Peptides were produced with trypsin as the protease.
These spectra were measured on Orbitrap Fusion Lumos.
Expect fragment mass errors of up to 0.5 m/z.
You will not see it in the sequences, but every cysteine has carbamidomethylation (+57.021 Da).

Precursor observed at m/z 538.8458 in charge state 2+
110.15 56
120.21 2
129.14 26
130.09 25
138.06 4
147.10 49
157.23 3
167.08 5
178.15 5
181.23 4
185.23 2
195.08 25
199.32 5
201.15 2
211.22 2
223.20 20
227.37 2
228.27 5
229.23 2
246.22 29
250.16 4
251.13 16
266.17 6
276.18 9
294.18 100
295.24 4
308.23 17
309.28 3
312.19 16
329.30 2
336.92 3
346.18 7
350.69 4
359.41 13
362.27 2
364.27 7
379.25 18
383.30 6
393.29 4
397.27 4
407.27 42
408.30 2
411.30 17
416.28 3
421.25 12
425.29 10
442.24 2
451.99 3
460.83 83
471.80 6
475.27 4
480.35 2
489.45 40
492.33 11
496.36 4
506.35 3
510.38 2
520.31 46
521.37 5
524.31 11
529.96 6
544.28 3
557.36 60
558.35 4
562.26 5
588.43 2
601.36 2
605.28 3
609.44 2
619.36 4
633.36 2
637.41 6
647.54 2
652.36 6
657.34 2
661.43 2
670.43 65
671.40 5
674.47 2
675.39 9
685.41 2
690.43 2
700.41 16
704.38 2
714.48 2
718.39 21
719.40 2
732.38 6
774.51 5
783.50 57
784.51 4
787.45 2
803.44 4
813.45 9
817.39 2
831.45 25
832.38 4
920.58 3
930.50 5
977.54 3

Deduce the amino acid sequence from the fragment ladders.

Precursor m/z 538.8458, charge 2+, neutral mass 1075.677 Da.

We read the y series from the C-terminus, starting from water plus a proton (19.018):
y1 147.10: +128.08 = K/Q
y2 246.22: +99.12 = V
y? 557.36: +311.14 = residues left unassigned
y? 670.43: +113.07 = L/I
y? 783.50: +113.07 = L/I
y? 920.58: +137.08 = H
y? 977.54: +56.96 = G
MH+ - last y ion: 99.14 = V

We read the b series from the N-terminus, starting from a proton (1.007):
b? 157.23: +156.22 = a gap consistent with R, or G + V
b? 294.18: +136.95 = H
b? 407.27: +113.09 = L/I
b? 520.31: +113.04 = L/I
b? 718.39: +198.08 = a gap consistent with P + T, or V + V
b? 831.45: +113.06 = L/I
b? 930.50: +99.05 = V
Subtract the last b ion from the whole peptide (MH+, less water): 128.17 = K/Q

These singly charged ions give only part of the sequence: VGHLL[gap 198.08]LV(K/Q). L stands for leucine or isoleucine, which have the same mass.

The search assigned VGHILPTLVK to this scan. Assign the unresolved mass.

Gap 198.08 -> PT (198.100)
Calculated mass 1075.675 Da; observed 1075.677 Da.

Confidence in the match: confident, 99%
What each peak is:
110.15  imm H
129.14  a2+ or y1-H2O+
147.10  y1+
157.23  b2+
246.22  y2+
266.17  a3+
276.18  b3-H2O+
294.18  b3+
379.25  a4+
407.27  b4+
408.30  b4+ iso1
460.83  y8++
489.45  y9++
492.33  a5+
520.31  b5+
521.37  b5+ iso1
557.36  y5+
558.35  y5+ iso1
652.36  y6-H2O+
670.43  y6+
671.40  y6+ iso1
690.43  a7+
700.41  b7-H2O+
718.39  b7+
719.40  b7+ iso1
783.50  y7+
784.51  y7+ iso1
813.45  b8-H2O+
831.45  b8+
832.38  b8+ iso1
920.58  y8+
930.50  b9+
977.54  y9+